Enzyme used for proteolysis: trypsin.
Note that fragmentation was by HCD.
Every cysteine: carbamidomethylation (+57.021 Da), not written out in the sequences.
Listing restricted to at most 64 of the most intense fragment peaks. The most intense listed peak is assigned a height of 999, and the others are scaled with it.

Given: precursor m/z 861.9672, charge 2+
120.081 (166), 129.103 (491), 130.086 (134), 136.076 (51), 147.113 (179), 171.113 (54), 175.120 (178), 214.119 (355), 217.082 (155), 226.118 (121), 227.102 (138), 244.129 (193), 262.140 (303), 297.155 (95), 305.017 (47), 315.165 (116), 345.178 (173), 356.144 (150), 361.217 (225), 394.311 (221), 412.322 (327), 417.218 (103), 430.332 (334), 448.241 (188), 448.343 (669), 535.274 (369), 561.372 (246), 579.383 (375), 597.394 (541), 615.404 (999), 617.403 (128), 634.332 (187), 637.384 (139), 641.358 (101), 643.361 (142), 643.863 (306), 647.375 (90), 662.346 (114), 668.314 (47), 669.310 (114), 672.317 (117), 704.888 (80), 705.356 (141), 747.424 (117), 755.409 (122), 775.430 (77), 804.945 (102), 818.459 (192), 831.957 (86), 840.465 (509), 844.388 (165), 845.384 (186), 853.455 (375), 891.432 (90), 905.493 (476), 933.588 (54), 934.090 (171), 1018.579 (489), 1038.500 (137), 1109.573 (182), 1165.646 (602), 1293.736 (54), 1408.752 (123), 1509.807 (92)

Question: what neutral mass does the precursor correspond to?
With 1.00728 as the proton mass, (m/z − 1.00728) × 2 = 1721.920 Da.

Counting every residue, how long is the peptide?
Residue count: 16.

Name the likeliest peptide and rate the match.
(+43.01)-AVTDKFLSAIVSSVDK
Confidence in the match: 0.99
Also possible: n/a

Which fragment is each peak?
120.081 is imm. F; 129.103 is y1-H2O; 130.086 is y1-NH3; 147.113 is y1; 214.119 is b2; 244.129 is y2-H2O; 262.140 is y2; 297.155 is b3-H2O; 315.165 is b3; 345.178 is int. TDK; 448.241 is y4; 535.274 is y5; 634.332 is y6; 647.375 is y12(2+); 704.888 is y13(2+); 705.356 is b6; 747.424 is y7; 755.409 is y14(2+); 804.945 is y15(2+); 818.459 is y8; 853.455 is p-NH3(2+); 905.493 is y9; 1018.579 is y10; 1165.646 is y11; 1293.736 is y12; 1408.752 is y13; 1509.807 is y14

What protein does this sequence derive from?
Ras GTPase-activating-like protein IQGAP1 (IQGAP1, P46940), residues 1140 to 1155.

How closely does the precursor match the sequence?
Computed m/z 861.9673, giving -0.1 ppm error.